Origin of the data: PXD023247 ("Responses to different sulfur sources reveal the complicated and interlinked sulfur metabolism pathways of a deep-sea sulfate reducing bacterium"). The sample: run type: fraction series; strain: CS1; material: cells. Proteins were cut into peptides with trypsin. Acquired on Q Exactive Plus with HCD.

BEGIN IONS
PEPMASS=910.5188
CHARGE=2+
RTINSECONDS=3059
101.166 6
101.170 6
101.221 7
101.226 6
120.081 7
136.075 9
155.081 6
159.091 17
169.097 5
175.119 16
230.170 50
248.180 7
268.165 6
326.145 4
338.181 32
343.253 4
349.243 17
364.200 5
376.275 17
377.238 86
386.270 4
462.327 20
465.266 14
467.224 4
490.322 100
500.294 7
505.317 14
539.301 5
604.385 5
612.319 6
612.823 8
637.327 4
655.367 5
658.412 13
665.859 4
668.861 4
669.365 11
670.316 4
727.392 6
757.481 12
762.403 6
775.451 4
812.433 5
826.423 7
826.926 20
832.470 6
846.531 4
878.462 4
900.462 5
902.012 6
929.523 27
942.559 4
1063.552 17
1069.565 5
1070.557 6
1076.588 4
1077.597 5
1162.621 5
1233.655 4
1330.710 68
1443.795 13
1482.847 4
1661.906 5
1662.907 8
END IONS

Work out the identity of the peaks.
* 175.119 = y1 +R
* 338.181 = y2 +Y
* 467.224 = y3 +E
* 637.327 = y5 +GI
* 1063.552 = y10
* 1162.621 = y11 +V
* 1233.655 = y12 +A
* 1330.710 = y13 +P
* 665.859 = y13^2
* 1443.795 = y14 +L
* 377.238 = b1 +(+229.16)-F
* 490.322 = b2 +L
* 658.412 = b4 +PA
* 757.481 = b5 +V
* 942.559 = b7 +GQ
* 1482.847 = b13
* 349.243 = a1
* 462.327 = a2
* 169.097 = internal-PA
* 268.165 = internal-PAV
* 120.081 = imm F
* 136.075 = imm Y
* 230.170 = whole tag

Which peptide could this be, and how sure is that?
(+229.16)-FLPAVGQGALGIEYR 99%
Looks chimeric with: (+229.16)-RPEDGVWPGLWEFPGGNVEK(+229.16), 3+, precursor 909.82. Ions: y1 376.275, y2 505.317, y3 604.385, b4 727.392, y5 775.451, y6 832.470, y7 929.523, b7 1069.565, y8 1076.588